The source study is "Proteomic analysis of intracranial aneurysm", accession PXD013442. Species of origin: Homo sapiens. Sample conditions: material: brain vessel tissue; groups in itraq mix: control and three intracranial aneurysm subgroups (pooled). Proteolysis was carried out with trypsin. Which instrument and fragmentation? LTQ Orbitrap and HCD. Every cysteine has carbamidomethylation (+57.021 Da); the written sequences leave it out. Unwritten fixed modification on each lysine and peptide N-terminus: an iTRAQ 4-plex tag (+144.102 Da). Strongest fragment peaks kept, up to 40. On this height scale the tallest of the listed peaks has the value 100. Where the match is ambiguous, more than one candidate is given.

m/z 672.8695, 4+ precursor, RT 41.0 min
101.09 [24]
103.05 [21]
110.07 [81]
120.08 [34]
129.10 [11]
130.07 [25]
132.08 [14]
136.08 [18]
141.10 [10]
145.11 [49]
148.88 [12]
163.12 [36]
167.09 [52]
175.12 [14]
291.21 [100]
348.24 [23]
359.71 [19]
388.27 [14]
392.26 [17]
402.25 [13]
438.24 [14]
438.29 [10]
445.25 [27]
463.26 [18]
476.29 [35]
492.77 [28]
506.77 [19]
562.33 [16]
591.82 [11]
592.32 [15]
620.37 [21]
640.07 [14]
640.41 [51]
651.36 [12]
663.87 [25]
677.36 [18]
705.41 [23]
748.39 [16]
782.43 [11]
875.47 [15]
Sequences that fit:
1. KAEEEHLGILGPQLHADVGDK, 0.90
Modified residues: only the fixed ones
Elemental formula: C110[13C]9H194N31[15N]3O36
Calculated mass: 2687.4608 Da
Intensity explained: 40%
Cleavages seen: 9 of 20
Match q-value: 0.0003
From protein: Ceruloplasmin (CP, P00450)
Position in protein: 799-819
Organism: Homo sapiens
Explained peaks:
mz,ion
110.07,immonium H
145.11,intact tag
291.21,y1
438.24,b5 2+
445.25,y3-H2O
463.26,y3
506.77,b6 2+
562.33,y4
591.82,b8 2+
677.36,y5
748.39,y6
782.43,y14 2+
875.47,b5